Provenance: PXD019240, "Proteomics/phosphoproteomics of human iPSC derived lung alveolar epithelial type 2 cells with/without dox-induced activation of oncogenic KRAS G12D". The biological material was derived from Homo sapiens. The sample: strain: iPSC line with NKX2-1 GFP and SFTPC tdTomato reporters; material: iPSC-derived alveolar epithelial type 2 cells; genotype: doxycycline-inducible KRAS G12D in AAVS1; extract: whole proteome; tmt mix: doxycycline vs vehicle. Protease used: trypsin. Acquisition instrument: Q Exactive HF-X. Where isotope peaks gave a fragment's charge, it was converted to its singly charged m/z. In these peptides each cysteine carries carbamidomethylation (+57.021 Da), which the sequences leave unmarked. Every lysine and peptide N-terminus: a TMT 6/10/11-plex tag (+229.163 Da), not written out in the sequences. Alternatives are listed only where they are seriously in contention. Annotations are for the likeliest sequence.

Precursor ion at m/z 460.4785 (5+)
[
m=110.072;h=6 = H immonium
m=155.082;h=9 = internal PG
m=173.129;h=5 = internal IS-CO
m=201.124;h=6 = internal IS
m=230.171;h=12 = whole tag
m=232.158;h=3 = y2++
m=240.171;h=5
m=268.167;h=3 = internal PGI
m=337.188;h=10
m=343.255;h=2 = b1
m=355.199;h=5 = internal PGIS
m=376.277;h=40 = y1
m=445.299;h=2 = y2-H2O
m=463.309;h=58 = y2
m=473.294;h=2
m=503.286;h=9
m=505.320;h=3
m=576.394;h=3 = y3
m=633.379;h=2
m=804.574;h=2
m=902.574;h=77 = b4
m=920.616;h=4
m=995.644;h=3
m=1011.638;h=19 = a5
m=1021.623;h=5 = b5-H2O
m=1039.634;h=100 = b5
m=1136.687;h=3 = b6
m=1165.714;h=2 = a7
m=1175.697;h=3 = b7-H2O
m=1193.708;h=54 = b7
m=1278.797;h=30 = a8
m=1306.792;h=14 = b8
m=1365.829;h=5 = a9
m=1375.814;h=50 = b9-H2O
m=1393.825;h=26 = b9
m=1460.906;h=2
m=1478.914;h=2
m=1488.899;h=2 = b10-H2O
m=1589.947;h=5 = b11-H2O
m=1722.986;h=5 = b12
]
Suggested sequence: IKSDHPGISITDLSK (confidence 99%)
Formula: C94[13C]12H179N22[15N]3O30
Monoisotopic mass: 2297.3563 Da
Precursor error: -0.1 ppm
Share of listed intensity explained: 92%
Cleavages seen: 10 of 14
Source protein: FACT complex subunit SSRP1 (SSRP1, Q08945)
Residues: 565-579
Organism: Homo sapiens
Neutral mass: 2297.356 Da
Order not shown by the fragments: K2-D4, I10-D12